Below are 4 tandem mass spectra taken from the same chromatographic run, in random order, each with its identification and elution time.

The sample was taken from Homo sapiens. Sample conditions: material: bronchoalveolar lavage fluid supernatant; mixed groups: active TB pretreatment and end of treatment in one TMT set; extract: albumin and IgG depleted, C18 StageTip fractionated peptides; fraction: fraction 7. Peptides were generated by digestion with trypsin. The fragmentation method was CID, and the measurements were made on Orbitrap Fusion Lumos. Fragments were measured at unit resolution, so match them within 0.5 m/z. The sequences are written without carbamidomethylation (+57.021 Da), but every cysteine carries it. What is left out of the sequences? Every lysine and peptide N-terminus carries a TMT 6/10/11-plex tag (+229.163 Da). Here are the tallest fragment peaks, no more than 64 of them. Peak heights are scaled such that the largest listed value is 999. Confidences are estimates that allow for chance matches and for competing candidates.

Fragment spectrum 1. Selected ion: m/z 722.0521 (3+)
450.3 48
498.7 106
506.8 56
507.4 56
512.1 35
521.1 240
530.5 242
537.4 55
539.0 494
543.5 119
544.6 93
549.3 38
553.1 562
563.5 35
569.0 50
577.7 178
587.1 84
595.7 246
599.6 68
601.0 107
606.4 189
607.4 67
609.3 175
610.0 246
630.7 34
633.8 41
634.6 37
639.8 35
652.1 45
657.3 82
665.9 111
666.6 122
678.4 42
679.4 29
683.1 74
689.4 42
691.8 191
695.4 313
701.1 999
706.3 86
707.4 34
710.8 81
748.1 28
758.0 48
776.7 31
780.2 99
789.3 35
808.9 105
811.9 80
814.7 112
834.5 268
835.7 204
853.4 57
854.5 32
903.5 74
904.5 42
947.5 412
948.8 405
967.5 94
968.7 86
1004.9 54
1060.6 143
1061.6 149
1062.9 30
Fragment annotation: y4 at 450.3 | b3 at 543.5 | y5 at 549.3 | b7++ at 553.1 | y11++ at 599.6 | y6 at 606.4 | y6 iso1 at 607.4 | b8++ at 609.3 | b9++ at 665.9 | a4 at 678.4 | b4 at 706.3 | b4 iso1 at 707.4 | b11++ at 780.2 | y8 at 834.5 | b5 at 853.4 | b5 iso1 at 854.5 | y9 at 947.5 | b6 at 967.5 | y10 at 1060.6
Putative peptide: IAEYM[Oxidation]NHLIDIGVAGFR, high, 99%
Recorded at 86.0 min

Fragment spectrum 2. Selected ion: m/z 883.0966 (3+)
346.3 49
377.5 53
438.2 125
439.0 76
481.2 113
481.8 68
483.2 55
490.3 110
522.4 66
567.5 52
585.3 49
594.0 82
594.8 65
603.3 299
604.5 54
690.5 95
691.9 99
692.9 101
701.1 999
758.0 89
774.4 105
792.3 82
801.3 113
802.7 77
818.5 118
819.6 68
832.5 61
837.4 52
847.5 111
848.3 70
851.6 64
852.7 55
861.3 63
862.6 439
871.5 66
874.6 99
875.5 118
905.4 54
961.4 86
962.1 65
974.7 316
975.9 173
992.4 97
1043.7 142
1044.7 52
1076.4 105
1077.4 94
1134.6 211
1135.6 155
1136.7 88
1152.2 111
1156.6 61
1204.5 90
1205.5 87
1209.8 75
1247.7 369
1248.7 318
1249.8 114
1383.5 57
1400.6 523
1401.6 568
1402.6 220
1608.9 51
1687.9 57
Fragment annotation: y3 at 346.3 | b6++ at 438.2 | y8++ at 481.2 | y4 at 483.2 | b2 at 490.3 | b3-H2O at 585.3 | b4 at 690.5 | y12-H2O++ at 691.9 | y12++ at 701.1 | y7 at 801.3 | b5 at 818.5 | b5 iso1 at 819.6 | y14++ at 837.4 | a6 at 847.5 | b6 at 875.5 | y8 at 961.4 | b7 at 974.7 | y9 at 1076.4 | b8 at 1134.6 | b8 iso1 at 1135.6 | y10 at 1204.5 | b9 at 1247.7 | b9 iso1 at 1248.7 | y12-NH3 at 1383.5 | y12 at 1400.6 | y12 iso1 at 1401.6
Putative peptide: FLLSQGVCIPVQDCGCTHNGR, high, 99%
Recorded at 78.5 min

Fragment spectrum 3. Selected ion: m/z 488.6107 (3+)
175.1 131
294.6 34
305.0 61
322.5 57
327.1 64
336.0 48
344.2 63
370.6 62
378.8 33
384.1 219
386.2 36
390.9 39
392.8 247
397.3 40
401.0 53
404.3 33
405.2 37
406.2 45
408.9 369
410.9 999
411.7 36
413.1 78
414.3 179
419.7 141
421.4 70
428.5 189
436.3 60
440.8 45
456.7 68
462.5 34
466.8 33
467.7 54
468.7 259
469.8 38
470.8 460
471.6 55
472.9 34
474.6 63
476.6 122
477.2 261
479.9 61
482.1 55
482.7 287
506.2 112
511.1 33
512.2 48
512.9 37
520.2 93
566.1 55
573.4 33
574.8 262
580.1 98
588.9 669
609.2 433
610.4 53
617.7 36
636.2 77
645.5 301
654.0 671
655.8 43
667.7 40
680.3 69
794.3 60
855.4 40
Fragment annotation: y1 at 175.1 | b1 at 386.2 | b4++ at 392.8 | b5++ at 428.5 | b6++ at 477.2 | parent-H2O+++ at 482.7 | b2-NH3 at 506.2 | y4 at 512.2 | b7++ at 520.2 | b8-H2O++ or b8-NH3++ at 580.1 | b8++ at 588.9 | y5 at 609.2 | y5 iso1 at 610.4 | b9++ at 645.5 | y6 at 680.3 | y7 at 794.3 | b5 at 855.4
Putative peptide: RHFNAPSHIR, high, 99%
Recorded at 26.0 min

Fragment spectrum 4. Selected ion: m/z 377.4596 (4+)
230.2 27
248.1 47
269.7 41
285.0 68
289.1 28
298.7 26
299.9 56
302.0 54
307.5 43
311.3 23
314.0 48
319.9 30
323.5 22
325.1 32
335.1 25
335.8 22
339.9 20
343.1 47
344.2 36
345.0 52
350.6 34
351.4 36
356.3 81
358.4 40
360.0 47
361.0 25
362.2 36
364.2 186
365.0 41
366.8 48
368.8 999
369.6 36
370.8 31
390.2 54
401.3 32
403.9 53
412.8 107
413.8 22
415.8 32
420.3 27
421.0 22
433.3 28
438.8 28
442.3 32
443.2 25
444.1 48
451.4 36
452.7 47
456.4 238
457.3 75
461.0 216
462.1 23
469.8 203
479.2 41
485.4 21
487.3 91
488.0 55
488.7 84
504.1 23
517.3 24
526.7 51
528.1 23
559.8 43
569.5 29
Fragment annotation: y3 at 390.2 | y6++ at 412.8 | b2 at 456.4 | b2 iso1 at 457.3 | y7-H2O++ at 461.0 | y7++ at 469.8 | b3 at 569.5
Putative peptide: ILINHCHTNR, fairly high, 95%
Recorded at 30.0 min